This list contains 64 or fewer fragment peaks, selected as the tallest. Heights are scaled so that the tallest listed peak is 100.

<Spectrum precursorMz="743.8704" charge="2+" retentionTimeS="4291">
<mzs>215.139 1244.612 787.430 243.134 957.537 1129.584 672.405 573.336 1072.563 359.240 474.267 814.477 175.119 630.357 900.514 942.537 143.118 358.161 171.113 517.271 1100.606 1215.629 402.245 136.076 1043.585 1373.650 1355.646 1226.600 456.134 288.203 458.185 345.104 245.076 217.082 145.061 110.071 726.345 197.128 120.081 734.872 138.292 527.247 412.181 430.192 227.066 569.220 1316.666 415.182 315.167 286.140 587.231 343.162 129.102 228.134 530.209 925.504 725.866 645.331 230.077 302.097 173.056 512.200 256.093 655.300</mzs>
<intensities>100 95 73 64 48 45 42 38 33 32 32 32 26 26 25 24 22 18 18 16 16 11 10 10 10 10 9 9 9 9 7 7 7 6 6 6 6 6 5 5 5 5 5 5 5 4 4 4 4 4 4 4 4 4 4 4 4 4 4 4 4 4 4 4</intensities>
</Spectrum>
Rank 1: LEDGN[Deamidated]GLDVVDALR - almost certain, 99%
PTMs: deamidation on N5
Theoretical neutral mass: 1485.7311 Da
Mass error: -3.3 ppm
Explained intensity: 77%
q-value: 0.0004
Organism: Paracoccus denitrificans
Neutral mass: 1485.726 Da
Ions assigned:
175.119: y1
288.203: y2
359.240: y3
474.267: y4
573.336: y5
672.405: y6
787.430: y7
900.514: y8
957.537: y9
1072.563: y10
1129.584: y11
1244.612: y12
1373.650: y13
243.134: b2
358.161: b3
415.182: b4
530.209: b5
587.231: b6
1226.600: y12-H2O
1355.646: y13-H2O
512.200: b5-H2O
569.220: b6-H2O
215.139: a2
734.872: prec-H2O++
143.118: int. GL-CO
145.061: int. DG-CO
171.113: int. GL
173.056: int. DG
217.082: int. ED-CO
227.066: int. ED-H2O
230.077: int. GN[Deamidated]G
245.076: int. ED
286.140: int. N[Deamidated]GL
302.097: int. EDG
343.162: int. GN[Deamidated]GL
345.104: int. DGN[Deamidated]G

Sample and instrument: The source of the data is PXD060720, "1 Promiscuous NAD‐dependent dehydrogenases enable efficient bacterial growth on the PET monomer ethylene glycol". Taxonomy: Paracoccus denitrificans SD1. Sample details: material: cells. Protein digestion was performed with trypsin. The instrument was Orbitrap Exploris 480, and the fragmentation method was HCD.